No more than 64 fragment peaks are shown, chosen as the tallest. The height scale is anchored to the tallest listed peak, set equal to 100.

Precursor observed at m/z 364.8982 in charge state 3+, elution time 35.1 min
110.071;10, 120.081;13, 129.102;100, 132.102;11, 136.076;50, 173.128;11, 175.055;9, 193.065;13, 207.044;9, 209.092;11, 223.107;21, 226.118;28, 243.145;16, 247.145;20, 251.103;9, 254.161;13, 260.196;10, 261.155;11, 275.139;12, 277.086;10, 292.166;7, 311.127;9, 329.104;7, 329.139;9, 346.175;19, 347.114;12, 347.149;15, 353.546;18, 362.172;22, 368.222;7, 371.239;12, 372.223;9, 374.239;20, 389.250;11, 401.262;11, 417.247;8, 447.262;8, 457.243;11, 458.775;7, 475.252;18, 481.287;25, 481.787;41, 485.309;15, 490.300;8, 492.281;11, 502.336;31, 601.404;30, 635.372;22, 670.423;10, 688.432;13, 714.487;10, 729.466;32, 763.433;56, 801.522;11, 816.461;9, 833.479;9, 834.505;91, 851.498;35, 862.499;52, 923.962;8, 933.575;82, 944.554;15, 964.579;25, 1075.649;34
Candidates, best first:
* KYSLVKNKI: 99%
Mods: none | Precursor mass error: +2.3 ppm | Cleavages seen: 8 of 8 | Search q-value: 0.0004 | Source protein: Protein S100-A16 (S100A16, Q96FQ6) | Residues: 25-33 | Taxon: Homo sapiens | Neutral mass: 1091.673 Da
Peak annotations:
m/z 132.10: y1
m/z 136.08: immonium Y
m/z 260.20: y2
m/z 275.14: b2-NH3
m/z 292.17: b2
m/z 362.17: b3-NH3
m/z 371.24: int. KNK
m/z 374.24: y3
m/z 401.26: y7^2
m/z 417.25: b7^2
m/z 475.25: b4-NH3
m/z 481.29: b8^2
m/z 485.31: y4-NH3
m/z 492.28: b4
m/z 502.34: y4
m/z 601.40: y5
m/z 714.49: y6
m/z 801.52: y7
m/z 816.46: b7-NH3
m/z 833.48: b7
m/z 944.55: b8-NH3
m/z 964.58: y8

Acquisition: The sample was taken from Homo sapiens. Peptides analyzed as is, no protease digest. Mass spectrometer: Orbitrap Ascend.